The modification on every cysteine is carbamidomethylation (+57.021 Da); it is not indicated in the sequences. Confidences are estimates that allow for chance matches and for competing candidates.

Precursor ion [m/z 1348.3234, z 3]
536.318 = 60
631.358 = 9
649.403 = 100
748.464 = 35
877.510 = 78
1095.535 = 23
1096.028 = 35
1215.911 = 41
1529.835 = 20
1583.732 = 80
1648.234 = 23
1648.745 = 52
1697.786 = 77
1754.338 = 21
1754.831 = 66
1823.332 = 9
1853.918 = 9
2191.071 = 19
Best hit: VSLVHIVEPMAMAFGGDVPMDLSQLQQQQFDQAKER (uncertain)
Precursor neutral mass: 4041.948 Da
Fragment annotation:
m/z 631.36: y5
m/z 1095.54: y18 2+
m/z 1583.73: y28 2+
m/z 1648.23: y29 2+ +E
m/z 1697.79: y30 2+ +V
m/z 1754.34: y31 2+ +I
m/z 536.32: b5
m/z 649.40: b6 +I
m/z 748.46: b7 +V
m/z 877.51: b8 +E
m/z 1754.83: b17
m/z 1853.92: b18 +V
m/z 1096.03: y18 2+ 13C
m/z 1648.75: y29 2+ 13C

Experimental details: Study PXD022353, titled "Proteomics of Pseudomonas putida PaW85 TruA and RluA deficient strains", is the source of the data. Organism of origin: Pseudomonas putida KT2440. Proteolysis was carried out with trypsin. Instrument | LTQ Orbitrap XL.